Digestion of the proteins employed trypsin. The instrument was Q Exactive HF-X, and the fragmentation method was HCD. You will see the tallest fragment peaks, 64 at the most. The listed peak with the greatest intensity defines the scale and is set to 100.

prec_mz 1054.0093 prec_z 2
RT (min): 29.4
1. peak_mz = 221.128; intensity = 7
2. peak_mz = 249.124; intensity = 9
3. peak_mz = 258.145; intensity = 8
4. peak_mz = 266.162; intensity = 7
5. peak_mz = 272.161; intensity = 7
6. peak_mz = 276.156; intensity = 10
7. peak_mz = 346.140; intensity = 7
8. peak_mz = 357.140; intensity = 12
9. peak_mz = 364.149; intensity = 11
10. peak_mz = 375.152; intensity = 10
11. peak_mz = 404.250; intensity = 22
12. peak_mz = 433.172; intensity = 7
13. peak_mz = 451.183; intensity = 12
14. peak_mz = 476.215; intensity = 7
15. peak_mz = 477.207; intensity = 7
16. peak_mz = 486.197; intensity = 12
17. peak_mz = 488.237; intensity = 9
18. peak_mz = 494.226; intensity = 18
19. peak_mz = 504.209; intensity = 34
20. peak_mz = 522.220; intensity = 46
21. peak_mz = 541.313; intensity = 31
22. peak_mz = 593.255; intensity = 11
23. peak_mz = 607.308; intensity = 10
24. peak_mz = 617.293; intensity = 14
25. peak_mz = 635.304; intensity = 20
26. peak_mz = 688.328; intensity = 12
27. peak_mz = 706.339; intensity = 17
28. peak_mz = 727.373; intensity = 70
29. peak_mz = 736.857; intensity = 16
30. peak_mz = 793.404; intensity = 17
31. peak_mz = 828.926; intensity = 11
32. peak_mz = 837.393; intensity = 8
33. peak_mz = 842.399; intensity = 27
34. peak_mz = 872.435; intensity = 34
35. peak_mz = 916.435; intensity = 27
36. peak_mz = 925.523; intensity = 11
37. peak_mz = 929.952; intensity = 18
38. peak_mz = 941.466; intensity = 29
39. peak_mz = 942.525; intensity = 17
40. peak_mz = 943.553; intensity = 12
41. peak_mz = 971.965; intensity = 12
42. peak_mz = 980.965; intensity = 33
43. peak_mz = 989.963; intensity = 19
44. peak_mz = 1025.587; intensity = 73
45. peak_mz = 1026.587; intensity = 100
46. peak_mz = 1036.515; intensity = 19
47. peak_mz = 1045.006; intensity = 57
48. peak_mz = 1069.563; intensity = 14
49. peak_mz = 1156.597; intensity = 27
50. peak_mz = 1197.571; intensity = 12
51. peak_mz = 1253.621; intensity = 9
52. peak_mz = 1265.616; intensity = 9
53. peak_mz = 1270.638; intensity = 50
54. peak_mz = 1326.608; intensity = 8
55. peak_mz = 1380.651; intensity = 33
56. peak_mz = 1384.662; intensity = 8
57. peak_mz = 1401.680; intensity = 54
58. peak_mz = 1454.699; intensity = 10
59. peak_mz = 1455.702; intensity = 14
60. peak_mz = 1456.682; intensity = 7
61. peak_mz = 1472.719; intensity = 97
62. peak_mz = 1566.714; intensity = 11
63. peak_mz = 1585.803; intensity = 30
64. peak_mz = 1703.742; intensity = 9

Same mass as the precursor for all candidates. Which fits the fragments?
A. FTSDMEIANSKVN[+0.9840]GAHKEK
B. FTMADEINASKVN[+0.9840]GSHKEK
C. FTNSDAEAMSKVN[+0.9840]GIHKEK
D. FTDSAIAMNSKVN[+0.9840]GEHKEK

D, which is FTDSAIAMNSKVN[+0.9840]GEHKEK. Count the b and y ions that match: 11 for A, 10 for B, 10 for C and 28 for D.

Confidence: secure
Interpreted peaks: 1472.719 = y(13); 727.373 = y(6); 1045.006 = precursor-H2O^2; 1401.680 = y(12); 1270.638 = y(11); 522.220 = b(5); 872.435 = y(16)^2; 504.209 = b(5)-H2O; 1380.651 = b(13); 980.965 = b(18)^2; 541.313 = y(4); 1585.803 = y(14); 941.466 = y(8); 842.399 = y(7); 916.435 = b(17)^2; 1156.597 = y(10); 404.250 = y(3); 635.304 = b(6); 929.952 = y(17)^2; 494.226 = a(5); 793.404 = y(14)^2; 706.339 = b(7); 736.857 = y(13)^2; 1455.702 = y(13)-NH3; 1069.563 = y(9); 617.293 = b(6)-H2O; 451.183 = b(4); 688.328 = b(7)-H2O; 364.149 = b(3); 828.926 = y(15)^2; 1566.714 = b(15); 607.308 = a(6); 1454.699 = y(13)-H2O; 375.152 = int TDSA; 276.156 = y(2); 1253.621 = y(11)-NH3; 249.124 = b(2); 1265.616 = b(12); 1384.662 = y(12)-NH3; 258.145 = y(2)-H2O; 433.172 = b(4)-H2O; 272.161 = int SAI; 221.128 = a(2); 266.162 = int HK; 346.140 = b(3)-H2O